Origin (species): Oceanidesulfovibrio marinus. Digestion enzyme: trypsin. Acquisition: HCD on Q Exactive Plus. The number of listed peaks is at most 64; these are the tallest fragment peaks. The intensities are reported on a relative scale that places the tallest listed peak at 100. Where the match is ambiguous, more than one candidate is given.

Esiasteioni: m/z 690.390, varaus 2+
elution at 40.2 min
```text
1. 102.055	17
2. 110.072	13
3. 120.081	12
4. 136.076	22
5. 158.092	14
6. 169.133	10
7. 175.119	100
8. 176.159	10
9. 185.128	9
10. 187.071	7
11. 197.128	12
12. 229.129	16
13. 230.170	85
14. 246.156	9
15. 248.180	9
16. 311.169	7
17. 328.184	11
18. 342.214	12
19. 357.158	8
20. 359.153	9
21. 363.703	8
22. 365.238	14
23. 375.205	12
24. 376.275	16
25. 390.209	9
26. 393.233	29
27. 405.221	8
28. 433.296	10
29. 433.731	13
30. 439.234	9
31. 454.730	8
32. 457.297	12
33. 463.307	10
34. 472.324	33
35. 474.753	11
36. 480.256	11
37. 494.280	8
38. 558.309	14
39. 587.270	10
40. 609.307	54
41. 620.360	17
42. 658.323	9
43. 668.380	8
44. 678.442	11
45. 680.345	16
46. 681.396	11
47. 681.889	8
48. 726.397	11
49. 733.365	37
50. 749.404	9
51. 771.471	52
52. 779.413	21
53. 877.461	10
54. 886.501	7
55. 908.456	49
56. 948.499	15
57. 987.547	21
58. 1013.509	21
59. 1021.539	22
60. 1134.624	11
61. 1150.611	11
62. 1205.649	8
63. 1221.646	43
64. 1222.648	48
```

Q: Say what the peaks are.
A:
175.119 → y1+
246.156 → y2+
472.324 → y4+
771.471 → y7+
886.501 → y8+
987.547 → y9+
393.233 → b1+
494.280 → b2+
609.307 → b3+
680.345 → b4+
779.413 → b5+
908.456 → b6+
1021.539 → b7+
1134.624 → b8+
158.092 → y1-NH3+
229.129 → y2-NH3+
342.214 → y3-NH3+
365.238 → a1+
185.128 → internal-LA
187.071 → internal-DA
102.055 → immonium E
136.076 → immonium Y
230.170 → intact tag

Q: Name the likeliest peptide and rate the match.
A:
* [+229.1629]-YTDAVEILAR | secure

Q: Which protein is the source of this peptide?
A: Serine hydroxymethyltransferase (glyA, A0ABX6NLR3), residues 70 to 79.

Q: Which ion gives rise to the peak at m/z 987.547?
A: The ion at m/z 987.547 is y9+, corresponding to the last 9 residues (TDAVEILAR), charge 1+.

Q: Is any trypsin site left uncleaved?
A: The peptide contains none.